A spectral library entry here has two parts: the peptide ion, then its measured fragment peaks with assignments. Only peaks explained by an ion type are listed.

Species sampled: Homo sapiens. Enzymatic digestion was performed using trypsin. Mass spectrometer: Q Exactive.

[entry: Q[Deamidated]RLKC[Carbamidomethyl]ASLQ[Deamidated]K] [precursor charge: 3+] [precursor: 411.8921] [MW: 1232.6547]
    m/z (Th)      rel_int          ion
--------------------------------------
     130.086          100       y1-NH3
     133.043           39 immonium C(cam)
     147.113           81           y1
     173.128           49 SL-CO internal
     201.123            3  SL internal
     204.080            9 C[Carbamidomethyl]A-CO internal
     232.074            6 C[Carbamidomethyl]A internal
     258.145           36       y2-H2O
     268.140           34       b2-H2O
     269.124           37       b2-NH3
     276.155           28           y2
     286.150           47           b2
     319.106            9 C[Carbamidomethyl]AS internal
     399.234            6           b3
     476.270           44           y4
     527.329           47           b4
     547.307           22           y5
     707.338            6           y6
END
Conf.: very strong, 99%